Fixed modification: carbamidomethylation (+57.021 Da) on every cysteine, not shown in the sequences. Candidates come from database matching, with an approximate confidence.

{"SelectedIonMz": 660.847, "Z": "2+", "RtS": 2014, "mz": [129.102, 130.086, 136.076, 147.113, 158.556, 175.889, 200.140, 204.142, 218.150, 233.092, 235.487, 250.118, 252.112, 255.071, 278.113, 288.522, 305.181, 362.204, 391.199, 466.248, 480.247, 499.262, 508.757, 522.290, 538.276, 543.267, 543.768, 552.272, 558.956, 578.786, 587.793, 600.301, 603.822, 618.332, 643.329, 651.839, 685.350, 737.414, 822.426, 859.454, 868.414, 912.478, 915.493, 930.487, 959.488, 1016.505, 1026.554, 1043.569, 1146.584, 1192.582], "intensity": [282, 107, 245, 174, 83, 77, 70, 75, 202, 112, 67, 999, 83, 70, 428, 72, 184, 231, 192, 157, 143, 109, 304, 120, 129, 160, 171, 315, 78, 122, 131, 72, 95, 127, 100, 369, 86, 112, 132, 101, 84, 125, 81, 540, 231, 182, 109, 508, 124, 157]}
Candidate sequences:
* NYIARFGHGSAK (0.99)
Calculated mass: 1319.6735 Da
Bonds covered: 10 of 11
Protein match: ATP-binding cassette sub-family F member 2 (LOC113499837, A0A7E5W7J7)
Taxon: Trichoplusia ni
Measured neutral mass: 1319.679 Da
Ions assigned: y1 +K at 147.113, y2 +A at 218.150, y3 +S at 305.181, y4 +G at 362.204, y5 +H at 499.262, y8 +RFG at 859.454, y9 +A at 930.487, y10 +I at 1043.569, y10++ at 522.290, y11++ +Y at 603.822, b2 +NY at 278.113, b3 +I at 391.199, b5 +AR at 618.332, b7 +FG at 822.426, b8 +H at 959.488, b8++ at 480.247, b9 +G at 1016.505, b9++ at 508.757, b10++ +S at 552.272, b11++ +A at 587.793, y1-H2O at 129.102, y1-NH3 at 130.086, y2-H2O at 200.140, y6-H2O at 538.276, y9-H2O at 912.478, y10-NH3 at 1026.554, b10-H2O++ at 543.267, b11-H2O++ at 578.786, a2 at 250.118, precursor-H2O++ at 651.839, immonium Y at 136.076, b10-H2O++ isotope at 543.768

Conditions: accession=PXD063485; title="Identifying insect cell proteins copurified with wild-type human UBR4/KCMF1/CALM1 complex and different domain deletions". The origin of the sample is Trichoplusia ni. Experimental condition: strain: High Five cells; material: purified recombinant human UBR4/KCMF1/CALM1 complex with copurified insect proteins; extract: HisTrap affinity and size-exclusion purification. Protease used: trypsin. MS/MS on Orbitrap Exploris 480, fragmentation by HCD.